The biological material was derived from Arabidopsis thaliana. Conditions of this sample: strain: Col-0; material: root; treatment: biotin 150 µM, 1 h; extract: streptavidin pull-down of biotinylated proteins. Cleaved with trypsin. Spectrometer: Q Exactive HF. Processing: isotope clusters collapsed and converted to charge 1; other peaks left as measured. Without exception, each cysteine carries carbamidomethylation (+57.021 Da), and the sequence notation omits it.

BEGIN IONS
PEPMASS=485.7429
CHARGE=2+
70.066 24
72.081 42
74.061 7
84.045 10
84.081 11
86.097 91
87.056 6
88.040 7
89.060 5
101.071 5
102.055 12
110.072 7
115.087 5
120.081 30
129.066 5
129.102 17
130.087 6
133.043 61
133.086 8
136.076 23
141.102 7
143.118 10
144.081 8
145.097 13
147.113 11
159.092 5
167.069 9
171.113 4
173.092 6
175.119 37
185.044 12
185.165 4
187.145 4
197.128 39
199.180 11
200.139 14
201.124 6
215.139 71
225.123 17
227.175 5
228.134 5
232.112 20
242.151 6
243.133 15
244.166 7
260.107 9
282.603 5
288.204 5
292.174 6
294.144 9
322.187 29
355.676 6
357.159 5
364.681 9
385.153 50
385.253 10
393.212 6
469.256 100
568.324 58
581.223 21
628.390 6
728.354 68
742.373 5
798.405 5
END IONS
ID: ELCVFFR - high
Monoisotopic mass: 969.4742 Da
Error: -3.1 ppm
Bond coverage: 5 of 6
Neutral mass: 969.471 Da
Fragment matches:
175.119	y1
322.187	y2
469.256	y3
568.324	y4
728.354	y5
364.681	y5²⁺
243.133	b2
225.123	b2-H2O
385.153	b3-H2O
102.055	a1
215.139	a2
232.112	int(CV-CO)
260.107	int(CV)
72.081	imm. V
84.045	imm. E-H2O
86.097	imm. L/I
120.081	imm. F
133.043	imm. C(cam)